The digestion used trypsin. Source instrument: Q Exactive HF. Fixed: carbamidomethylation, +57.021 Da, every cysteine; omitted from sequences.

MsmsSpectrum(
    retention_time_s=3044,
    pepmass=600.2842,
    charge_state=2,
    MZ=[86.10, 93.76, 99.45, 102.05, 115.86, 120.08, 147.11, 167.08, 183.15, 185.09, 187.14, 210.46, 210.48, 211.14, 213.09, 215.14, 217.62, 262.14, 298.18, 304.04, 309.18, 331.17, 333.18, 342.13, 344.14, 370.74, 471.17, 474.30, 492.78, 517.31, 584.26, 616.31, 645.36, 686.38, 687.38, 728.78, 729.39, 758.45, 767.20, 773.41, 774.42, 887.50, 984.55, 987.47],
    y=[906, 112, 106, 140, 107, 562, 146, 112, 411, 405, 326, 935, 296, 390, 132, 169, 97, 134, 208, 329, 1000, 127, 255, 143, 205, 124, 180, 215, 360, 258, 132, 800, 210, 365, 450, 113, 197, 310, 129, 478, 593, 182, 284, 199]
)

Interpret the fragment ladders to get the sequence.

The 2+ precursor at m/z 600.2842 corresponds to a neutral mass of 1198.554 Da.

With water plus a proton (19.018) as the starting point, the y ladder from the C-terminus reads:
y1 147.11: +128.09 = K
y2 262.14: +115.03 = D
y3 333.18: +71.04 = A
y5 616.31: +283.13 = perhaps P + W (order unknown)
y6 729.39: +113.08 = L/I
y8 987.47: +258.08 = perhaps E + E
From the final y ion to the full peptide (MH+): 212.09 = perhaps D + P (order unknown)

b series, reading in from the N-terminus, initial value a proton (1.007):
b2 213.09: +212.08 = perhaps D + P (order unknown)
b3 342.13: +129.04 = E
b4 471.17: +129.04 = E
b5 584.26: +113.09 = L/I

What the steps support is <212.08>EEL<283.13>ADK; they leave the rest open. L = Leu or Ile.

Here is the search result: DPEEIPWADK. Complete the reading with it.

DP weighs 212.080, for the gap of 212.08.
PW weighs 283.132, for the gap of 283.13.
Peptide mass: 1198.551 Da (calculated).

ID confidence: 0.99
Interpreted peaks: 147.11 is y1 +K | 262.14 is y2 +D | 333.18 is y3 +A | 616.31 is y5 +PW | 729.39 is y6 +I | 987.47 is y8 +EE | 213.09 is b2 +DP | 342.13 is b3 +E | 471.17 is b4 +E | 584.26 is b5 +I | 185.09 is a2 | 86.10 is immonium L/I | 102.05 is immonium E
Likely also present: LDDVLQGATLR, charge 2, m/z 600.83; its peaks: 344.14 is b3 | 517.31 is y5 | 645.36 is y6 | 758.45 is y7